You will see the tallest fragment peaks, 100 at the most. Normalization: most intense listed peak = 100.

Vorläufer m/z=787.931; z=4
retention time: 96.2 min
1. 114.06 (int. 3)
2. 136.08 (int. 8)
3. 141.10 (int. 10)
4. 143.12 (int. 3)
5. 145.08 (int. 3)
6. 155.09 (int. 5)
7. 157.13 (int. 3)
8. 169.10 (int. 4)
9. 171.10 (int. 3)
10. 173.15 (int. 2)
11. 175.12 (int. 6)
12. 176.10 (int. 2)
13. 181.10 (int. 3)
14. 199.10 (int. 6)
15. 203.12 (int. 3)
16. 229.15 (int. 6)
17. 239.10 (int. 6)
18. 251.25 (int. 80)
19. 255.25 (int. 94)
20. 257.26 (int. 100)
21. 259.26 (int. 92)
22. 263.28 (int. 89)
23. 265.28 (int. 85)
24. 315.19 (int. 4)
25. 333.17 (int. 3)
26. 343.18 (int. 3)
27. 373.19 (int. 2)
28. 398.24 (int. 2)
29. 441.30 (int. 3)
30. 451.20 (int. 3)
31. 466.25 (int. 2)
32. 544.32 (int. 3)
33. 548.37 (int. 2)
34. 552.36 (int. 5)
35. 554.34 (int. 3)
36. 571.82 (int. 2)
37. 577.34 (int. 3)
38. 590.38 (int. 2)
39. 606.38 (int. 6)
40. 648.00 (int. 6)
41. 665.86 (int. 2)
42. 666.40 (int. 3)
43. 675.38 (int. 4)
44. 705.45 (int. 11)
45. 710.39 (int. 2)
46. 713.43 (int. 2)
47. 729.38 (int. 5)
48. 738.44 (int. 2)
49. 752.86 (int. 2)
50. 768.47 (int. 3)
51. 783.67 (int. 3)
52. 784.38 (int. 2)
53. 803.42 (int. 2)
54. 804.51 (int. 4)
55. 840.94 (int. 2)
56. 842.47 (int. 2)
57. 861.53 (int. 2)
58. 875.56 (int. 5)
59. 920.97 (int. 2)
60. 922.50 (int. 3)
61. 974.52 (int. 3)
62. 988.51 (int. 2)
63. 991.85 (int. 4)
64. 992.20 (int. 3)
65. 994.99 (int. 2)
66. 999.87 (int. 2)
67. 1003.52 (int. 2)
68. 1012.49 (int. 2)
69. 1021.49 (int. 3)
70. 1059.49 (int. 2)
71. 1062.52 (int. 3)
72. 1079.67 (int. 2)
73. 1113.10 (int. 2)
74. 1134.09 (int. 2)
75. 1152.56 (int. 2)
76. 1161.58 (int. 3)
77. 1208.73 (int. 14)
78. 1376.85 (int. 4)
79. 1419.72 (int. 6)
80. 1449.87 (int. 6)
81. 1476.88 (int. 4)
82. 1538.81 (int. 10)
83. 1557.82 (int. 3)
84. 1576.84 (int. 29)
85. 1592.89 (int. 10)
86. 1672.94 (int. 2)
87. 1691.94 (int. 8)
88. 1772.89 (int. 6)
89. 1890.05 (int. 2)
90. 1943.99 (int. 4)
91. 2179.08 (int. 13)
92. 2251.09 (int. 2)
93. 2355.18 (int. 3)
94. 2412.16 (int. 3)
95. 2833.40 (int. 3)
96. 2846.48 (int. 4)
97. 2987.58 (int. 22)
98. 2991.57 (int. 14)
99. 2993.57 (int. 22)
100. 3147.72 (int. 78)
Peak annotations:
175.12 y1 +R
729.38 y10^2
1772.89 y13 +TDV
2355.18 y19
2412.16 y20 +G
554.34 b5^2
1208.73 b6 +T
1592.89 b10
1691.94 b11 +V
992.20 b20^3
1538.81 y11-18
2251.09 y18-17
783.67 precursor-17^4
Best hit: (+304.21)-K(+304.21)GSPETPATDVFSATEEGEK(+304.21)R - 0.90
Formula: C118[13C]21H225N29[15N]6O46
Theoretical neutral mass: 3147.6870 Da
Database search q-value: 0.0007
Protein match: 26S proteasome non-ATPase regulatory subunit 12 (Psmd12, G3HCS4)
Position in protein: 330-350
Protein's organism: Cricetulus griseus
Precursor neutral mass: 3147.695 Da

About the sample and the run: The sample was taken from Cricetulus griseus. Recorded for this sample: run type: fraction series; strain: CHO-K1 GS; material: cells; extract: tryptic peptides, high pH reversed-phase fraction; fraction: fraction 2. Enzyme used for proteolysis: trypsin. Instrument = timsTOF Pro.